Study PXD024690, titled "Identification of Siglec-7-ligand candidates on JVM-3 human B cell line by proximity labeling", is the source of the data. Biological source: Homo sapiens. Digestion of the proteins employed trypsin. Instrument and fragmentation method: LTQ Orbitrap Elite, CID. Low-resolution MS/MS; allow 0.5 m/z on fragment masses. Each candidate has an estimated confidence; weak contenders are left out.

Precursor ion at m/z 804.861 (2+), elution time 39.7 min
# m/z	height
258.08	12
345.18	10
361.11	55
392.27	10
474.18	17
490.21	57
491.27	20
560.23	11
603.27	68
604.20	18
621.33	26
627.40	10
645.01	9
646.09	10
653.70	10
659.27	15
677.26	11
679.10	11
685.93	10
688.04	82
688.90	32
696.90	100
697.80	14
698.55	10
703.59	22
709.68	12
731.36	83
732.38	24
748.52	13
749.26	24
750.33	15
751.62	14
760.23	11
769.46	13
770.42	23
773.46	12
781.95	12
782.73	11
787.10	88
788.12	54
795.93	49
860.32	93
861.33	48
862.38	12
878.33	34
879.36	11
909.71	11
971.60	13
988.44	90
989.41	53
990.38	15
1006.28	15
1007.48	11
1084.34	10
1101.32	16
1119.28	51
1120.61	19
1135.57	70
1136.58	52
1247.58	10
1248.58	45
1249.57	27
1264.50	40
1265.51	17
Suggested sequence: SEQEFQEQLES[+27.9949]AR (prob. 85%); alternatively anything else (prob. 15%)
Matched intensity: 61% | Protein's organism: Homo sapiens | Residues the ladder does not order: S1-E2, S11-R13
Explained peaks:
m/z 345.18: b3
m/z 361.11: y3
m/z 474.18: b4
m/z 490.21: y4
m/z 491.27: y4 isotope
m/z 603.27: y5
m/z 621.33: b5
m/z 696.90: y11(2+)
m/z 731.36: y6
m/z 732.38: y6 isotope
m/z 749.26: b6
m/z 795.93: precursor-18(2+)
m/z 860.32: y7
m/z 861.33: y7 isotope
m/z 878.33: b7
m/z 879.36: b7 isotope
m/z 988.44: y8
m/z 989.41: y8 isotope
m/z 1006.28: b8
m/z 1007.48: b8 isotope
m/z 1135.57: y9
m/z 1136.58: y9 isotope
m/z 1248.58: b10
m/z 1249.57: b10 isotope
m/z 1264.50: y10
m/z 1265.51: y10 isotope